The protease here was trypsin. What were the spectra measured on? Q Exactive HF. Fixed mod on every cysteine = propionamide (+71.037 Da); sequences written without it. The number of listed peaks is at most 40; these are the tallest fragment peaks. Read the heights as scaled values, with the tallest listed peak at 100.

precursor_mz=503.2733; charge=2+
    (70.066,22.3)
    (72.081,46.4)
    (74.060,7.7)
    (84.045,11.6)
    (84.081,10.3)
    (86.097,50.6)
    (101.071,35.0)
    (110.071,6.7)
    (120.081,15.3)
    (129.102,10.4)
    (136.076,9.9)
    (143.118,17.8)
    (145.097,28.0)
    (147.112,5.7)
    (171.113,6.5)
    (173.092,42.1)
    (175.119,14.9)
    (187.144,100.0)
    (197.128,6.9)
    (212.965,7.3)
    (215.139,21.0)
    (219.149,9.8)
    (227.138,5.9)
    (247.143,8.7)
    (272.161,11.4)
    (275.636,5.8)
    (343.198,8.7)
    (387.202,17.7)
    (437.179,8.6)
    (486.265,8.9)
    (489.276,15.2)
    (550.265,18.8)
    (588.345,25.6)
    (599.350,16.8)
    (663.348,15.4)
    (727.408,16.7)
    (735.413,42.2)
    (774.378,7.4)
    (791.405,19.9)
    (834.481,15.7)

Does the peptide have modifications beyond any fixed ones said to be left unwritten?
Yes (oxidation on M6).

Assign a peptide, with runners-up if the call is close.
TLQLLM(+15.99)DR
How sure: confident

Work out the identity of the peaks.
m/z 74.060: a1
m/z 84.045: imm. Q-NH3
m/z 86.097: imm. L/I
m/z 101.071: imm. Q
m/z 175.119: y1
m/z 187.144: a2
m/z 197.128: b2-H2O
m/z 215.139: b2
m/z 275.636: y4++
m/z 343.198: b3
m/z 387.202: y6-H2O++
m/z 437.179: y3
m/z 486.265: y4-CH4SO
m/z 550.265: y4
m/z 599.350: y5-CH4SO
m/z 663.348: y5
m/z 727.408: y6-CH4SO
m/z 774.378: y6-NH3
m/z 791.405: y6
Probable second peptide in the scan: TAVFVNISR/2 at m/z 503.79, with b2 173.092, b3 272.161, y4 489.276, y5 588.345, y6 735.413, y7 834.481